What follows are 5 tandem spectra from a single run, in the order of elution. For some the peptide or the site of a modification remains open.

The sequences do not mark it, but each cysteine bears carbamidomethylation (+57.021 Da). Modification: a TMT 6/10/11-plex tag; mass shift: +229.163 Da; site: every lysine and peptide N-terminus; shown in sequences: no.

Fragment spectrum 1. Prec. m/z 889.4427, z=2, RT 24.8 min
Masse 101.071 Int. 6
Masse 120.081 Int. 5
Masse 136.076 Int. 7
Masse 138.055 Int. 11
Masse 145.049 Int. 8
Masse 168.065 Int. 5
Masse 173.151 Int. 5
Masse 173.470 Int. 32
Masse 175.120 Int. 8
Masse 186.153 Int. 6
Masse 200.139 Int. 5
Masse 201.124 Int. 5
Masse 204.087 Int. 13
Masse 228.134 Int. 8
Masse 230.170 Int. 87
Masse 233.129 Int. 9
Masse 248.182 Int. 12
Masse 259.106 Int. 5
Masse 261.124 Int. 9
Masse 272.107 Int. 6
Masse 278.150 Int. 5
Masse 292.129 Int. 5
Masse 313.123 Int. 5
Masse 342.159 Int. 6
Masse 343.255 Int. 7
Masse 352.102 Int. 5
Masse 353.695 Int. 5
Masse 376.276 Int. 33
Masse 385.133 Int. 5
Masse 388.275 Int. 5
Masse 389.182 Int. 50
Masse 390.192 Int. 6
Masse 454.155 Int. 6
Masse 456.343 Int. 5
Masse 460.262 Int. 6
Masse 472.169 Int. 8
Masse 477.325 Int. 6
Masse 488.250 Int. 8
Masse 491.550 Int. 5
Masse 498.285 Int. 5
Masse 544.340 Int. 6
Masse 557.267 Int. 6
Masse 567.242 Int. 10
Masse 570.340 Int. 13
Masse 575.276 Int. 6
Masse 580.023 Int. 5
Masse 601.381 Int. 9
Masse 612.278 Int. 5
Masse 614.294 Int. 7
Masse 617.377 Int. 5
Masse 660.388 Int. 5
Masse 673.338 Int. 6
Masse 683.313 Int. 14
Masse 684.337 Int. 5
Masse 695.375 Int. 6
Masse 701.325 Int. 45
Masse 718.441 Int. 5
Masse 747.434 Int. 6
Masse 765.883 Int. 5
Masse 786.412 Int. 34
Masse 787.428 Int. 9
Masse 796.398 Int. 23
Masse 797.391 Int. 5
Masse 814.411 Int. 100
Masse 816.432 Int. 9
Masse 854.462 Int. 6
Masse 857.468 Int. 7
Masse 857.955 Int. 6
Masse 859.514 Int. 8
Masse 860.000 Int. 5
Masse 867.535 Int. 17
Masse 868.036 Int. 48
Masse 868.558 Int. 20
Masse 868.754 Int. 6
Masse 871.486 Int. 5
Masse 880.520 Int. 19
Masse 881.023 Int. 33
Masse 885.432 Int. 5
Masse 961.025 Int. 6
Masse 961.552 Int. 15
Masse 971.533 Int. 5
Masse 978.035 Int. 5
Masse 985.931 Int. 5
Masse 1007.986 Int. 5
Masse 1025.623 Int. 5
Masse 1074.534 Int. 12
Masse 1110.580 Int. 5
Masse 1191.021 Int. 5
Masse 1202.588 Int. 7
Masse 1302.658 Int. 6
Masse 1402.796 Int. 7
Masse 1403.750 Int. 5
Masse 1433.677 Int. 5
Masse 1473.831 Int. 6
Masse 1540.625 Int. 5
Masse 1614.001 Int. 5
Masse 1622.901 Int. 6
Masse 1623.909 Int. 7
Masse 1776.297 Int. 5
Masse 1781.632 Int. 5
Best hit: unknown

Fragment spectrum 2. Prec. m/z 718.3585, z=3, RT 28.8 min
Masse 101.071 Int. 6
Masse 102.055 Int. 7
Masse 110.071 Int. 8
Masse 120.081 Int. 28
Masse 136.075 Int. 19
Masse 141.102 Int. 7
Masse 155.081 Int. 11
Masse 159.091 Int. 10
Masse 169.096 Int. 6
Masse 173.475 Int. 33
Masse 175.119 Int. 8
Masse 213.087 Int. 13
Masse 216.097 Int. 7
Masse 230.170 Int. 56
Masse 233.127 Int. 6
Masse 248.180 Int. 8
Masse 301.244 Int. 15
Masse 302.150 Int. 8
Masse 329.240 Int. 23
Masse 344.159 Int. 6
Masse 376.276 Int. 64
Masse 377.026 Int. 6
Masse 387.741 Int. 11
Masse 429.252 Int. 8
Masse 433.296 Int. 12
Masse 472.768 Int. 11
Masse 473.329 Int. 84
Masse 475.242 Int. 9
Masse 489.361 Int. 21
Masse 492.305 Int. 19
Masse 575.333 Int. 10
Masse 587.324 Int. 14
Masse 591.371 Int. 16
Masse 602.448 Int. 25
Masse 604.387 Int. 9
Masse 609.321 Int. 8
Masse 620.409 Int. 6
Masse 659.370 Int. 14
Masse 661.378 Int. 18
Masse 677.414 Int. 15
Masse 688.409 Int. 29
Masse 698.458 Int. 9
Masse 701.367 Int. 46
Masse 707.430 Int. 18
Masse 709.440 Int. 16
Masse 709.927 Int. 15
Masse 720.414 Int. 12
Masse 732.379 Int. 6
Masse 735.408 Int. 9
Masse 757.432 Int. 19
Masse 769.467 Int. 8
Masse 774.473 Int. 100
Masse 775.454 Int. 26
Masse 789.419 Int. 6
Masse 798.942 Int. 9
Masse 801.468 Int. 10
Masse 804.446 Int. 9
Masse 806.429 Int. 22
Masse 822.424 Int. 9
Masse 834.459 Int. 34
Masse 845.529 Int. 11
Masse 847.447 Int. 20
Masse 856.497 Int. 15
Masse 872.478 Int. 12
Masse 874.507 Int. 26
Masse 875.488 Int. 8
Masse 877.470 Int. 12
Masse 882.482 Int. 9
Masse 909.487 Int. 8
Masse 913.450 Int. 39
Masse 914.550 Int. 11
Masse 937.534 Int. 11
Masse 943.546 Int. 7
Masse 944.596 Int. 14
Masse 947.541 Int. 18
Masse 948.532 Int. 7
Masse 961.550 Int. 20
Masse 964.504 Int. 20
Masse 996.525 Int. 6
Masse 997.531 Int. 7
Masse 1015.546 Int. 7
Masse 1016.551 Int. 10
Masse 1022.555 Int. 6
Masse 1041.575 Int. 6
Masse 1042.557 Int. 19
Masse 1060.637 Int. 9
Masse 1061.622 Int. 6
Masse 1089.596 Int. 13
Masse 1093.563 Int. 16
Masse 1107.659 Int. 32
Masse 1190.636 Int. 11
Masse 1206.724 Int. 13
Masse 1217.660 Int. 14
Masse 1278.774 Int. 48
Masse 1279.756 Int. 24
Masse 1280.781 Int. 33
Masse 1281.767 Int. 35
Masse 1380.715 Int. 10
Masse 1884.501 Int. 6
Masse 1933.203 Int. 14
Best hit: DLENPDFESAFAIYHR
Posterior probability: 95%
Other candidates: nothing close
Modifications: only the fixed ones | Molecular formula: C95[13C]4H142N23[15N]O30 | Monoisotopic mass: 2152.0428 Da | Error: +5.0 ppm | Matched intensity: 18% | Cleavages seen: 9 of 15 | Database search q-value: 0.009
Peak labels: 175.119 y1 +R | 475.242 y3 +YH | 659.370 y5 +AI | 806.429 y6 +F | 877.470 y7 +A | 964.504 y8 +S | 587.324 b3 +DLE | 701.367 b4 +N | 913.450 b6 +PD | 102.055 imm(E) | 110.071 imm(H) | 120.081 imm(F) | 136.075 imm(Y) | 230.170 tag ion

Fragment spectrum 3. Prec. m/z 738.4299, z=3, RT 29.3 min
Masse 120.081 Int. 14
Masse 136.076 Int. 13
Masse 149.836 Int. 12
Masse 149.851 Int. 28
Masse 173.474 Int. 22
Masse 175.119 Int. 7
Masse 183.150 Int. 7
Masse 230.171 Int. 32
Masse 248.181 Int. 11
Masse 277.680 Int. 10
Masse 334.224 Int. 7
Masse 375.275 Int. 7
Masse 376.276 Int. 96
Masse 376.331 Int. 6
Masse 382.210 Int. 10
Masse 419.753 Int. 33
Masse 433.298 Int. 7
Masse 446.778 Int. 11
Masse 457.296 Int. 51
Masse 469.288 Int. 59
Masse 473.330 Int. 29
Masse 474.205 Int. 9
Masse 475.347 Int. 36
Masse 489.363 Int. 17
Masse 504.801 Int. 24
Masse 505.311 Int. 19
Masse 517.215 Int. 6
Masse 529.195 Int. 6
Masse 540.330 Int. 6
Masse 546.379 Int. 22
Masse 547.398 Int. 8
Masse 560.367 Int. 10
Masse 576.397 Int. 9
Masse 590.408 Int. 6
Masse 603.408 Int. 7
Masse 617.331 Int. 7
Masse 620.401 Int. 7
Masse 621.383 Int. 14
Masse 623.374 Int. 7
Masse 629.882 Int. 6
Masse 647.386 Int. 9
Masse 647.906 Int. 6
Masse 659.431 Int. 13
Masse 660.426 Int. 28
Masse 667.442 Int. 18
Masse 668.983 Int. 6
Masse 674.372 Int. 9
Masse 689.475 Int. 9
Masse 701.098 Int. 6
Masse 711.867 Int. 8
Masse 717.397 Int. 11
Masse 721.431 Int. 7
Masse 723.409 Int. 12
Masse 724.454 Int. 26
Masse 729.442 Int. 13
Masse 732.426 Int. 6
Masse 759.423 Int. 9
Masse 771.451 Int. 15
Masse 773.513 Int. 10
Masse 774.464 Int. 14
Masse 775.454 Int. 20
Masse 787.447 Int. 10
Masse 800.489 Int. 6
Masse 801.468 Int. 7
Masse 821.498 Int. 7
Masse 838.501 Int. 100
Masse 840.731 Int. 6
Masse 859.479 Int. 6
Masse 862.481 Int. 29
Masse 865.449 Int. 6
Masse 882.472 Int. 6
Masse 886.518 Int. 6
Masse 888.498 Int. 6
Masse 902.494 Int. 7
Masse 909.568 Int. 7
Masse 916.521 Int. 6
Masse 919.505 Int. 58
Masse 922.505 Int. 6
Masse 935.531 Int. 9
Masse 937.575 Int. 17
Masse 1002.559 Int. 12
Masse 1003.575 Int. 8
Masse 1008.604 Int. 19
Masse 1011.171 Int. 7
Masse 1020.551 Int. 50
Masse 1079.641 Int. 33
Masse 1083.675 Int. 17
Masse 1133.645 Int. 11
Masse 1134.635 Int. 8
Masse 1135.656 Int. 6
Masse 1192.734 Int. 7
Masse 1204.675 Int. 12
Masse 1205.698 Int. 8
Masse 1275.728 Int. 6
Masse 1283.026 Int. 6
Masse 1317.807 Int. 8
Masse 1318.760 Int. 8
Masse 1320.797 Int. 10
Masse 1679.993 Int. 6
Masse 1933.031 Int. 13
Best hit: no confident match

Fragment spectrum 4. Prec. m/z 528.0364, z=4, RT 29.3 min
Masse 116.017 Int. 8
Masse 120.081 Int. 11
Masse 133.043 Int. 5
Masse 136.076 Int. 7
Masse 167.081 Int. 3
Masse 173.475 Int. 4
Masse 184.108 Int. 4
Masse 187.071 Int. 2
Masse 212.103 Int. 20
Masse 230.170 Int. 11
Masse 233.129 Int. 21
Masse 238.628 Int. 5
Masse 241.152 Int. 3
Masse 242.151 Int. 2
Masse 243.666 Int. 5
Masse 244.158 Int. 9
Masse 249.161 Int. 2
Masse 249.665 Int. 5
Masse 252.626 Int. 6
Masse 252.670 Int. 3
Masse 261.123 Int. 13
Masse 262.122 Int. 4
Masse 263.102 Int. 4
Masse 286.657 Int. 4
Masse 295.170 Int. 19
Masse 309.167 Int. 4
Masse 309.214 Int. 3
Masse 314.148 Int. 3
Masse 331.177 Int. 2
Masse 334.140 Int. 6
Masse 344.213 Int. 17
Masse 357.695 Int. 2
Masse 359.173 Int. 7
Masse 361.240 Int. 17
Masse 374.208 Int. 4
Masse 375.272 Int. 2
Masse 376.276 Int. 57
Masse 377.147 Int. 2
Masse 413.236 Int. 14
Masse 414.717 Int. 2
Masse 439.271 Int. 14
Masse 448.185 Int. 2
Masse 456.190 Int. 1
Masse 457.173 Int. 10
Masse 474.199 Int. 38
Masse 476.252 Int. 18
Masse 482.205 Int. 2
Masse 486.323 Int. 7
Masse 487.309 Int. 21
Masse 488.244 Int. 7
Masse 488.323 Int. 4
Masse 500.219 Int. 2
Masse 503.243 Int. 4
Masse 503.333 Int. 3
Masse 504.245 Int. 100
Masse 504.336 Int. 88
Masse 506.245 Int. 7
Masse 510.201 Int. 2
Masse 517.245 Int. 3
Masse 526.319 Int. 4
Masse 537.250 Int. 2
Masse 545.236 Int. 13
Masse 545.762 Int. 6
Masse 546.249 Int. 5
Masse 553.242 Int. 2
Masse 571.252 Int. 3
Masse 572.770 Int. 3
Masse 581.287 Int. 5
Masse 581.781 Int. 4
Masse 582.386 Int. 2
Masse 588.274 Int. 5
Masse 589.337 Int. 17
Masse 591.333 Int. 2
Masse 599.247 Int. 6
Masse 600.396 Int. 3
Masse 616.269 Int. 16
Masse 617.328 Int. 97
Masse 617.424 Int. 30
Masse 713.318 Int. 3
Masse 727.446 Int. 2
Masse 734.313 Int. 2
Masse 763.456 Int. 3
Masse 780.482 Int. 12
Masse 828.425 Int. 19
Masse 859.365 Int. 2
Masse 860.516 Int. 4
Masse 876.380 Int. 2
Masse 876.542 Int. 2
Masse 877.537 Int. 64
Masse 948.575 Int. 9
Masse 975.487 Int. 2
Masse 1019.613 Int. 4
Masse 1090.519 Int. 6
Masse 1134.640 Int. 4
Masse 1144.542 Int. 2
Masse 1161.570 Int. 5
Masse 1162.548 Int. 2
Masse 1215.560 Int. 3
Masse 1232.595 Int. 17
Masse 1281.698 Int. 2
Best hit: NCIPNFDAAPYLQK
Posterior probability: 99%
Other candidates: nothing close
Modifications: only the fixed ones | Molecular formula: C90[13C]8H151N21[15N]2O26S | Monoisotopic mass: 2108.1130 Da | Error: +1.6 ppm | Matched intensity: 78% | Cleavages seen: 12 of 13 | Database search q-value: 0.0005
Peak labels: 376.276 y1 +K | 504.336 y2 +Q | 252.670 y2²⁺ | 617.424 y3 +L | 309.214 y3²⁺ | 780.482 y4 +Y | 877.537 y5 +P | 439.271 y5²⁺ | 948.575 y6 +A | 1019.613 y7 +A | 1134.640 y8 +D | 1281.698 y9 +F | 344.213 b1 +N | 504.245 b2 +C | 617.328 b3 +I | 828.425 b5 +PN | 975.487 b6 +F | 1090.519 b7 +D | 1161.570 b8 +A | 1232.595 b9 +A | 486.323 y2-H2O | 487.309 y2-NH3 | 244.158 y2-NH3²⁺ | 600.396 y3-NH3 | 763.456 y4-NH3 | 860.516 y5-NH3 | 1144.542 b8-NH3 | 1215.560 b9-NH3 | 476.252 a2 | 589.337 a3 | 184.108 int. PN-CO | 187.071 int. DA | 212.103 int. PN | 233.129 int. PY-CO | 242.151 int. LQ | 261.123 int. PY | 263.102 int. FD | 334.140 int. FDA | 359.173 int. PNF | 374.208 int. PYL | 377.147 int. NFD | 448.185 int. NFDA | 474.199 int. PNFD | 545.236 int. PNFDA | 120.081 imm(F) | 133.043 imm(C(cam)) | 136.076 imm(Y) | 230.170 tag ion

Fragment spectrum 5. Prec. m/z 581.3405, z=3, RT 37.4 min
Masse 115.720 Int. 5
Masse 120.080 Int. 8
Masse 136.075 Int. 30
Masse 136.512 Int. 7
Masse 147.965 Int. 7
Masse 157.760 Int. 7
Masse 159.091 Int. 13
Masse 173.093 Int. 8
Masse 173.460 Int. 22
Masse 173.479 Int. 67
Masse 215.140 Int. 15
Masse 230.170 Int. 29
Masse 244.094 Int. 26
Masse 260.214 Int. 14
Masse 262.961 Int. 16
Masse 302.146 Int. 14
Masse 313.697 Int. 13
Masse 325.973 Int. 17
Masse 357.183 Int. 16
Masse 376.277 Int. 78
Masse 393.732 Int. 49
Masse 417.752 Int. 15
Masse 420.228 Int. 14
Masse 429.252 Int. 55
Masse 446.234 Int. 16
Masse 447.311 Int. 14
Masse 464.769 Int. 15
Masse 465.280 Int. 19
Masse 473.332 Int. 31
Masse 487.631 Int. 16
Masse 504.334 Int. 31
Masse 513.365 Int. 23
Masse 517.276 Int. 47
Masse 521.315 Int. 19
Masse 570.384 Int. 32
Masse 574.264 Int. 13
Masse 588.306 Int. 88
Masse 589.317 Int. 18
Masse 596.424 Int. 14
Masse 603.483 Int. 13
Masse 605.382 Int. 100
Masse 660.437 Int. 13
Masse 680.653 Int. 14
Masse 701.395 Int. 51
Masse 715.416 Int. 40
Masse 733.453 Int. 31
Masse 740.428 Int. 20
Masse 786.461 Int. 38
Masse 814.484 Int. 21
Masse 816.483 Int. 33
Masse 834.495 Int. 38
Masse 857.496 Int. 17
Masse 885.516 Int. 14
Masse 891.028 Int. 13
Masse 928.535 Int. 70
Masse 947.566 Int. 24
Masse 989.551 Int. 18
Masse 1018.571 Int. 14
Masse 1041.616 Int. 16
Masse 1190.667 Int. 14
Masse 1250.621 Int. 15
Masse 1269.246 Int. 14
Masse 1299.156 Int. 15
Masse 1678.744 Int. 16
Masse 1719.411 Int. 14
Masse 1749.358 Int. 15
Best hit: AELTAAAALLAAAAER
Posterior probability: 98%
Other candidates: nothing close
Modifications: only the fixed ones | Molecular formula: C73[13C]4H133N20[15N]O24 | Monoisotopic mass: 1740.9937 Da | Error: +3.4 ppm | Matched intensity: 28% | Cleavages seen: 8 of 15 | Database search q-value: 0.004
Peak labels: 446.234 y4 | 517.276 y5 +A | 588.306 y6 +A | 701.395 y7 +L | 814.484 y8 +L | 885.516 y9 +A | 715.416 b5 | 786.461 b6 +A | 857.496 b7 +A | 928.535 b8 +A | 1041.616 b9 +L | 357.183 y3-H2O | 230.170 tag ion

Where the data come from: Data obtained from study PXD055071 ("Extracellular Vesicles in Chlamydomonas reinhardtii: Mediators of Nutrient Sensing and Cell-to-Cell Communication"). In terms of species, the sample is from Chlamydomonas reinhardtii. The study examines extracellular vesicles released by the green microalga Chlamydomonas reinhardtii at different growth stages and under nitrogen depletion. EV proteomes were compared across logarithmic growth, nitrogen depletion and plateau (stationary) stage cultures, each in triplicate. The sample: material: extracellular vesicles from culture medium. Proteins were digested with trypsin. Fragmentation was carried out by HCD, with Orbitrap Fusion as the instrument.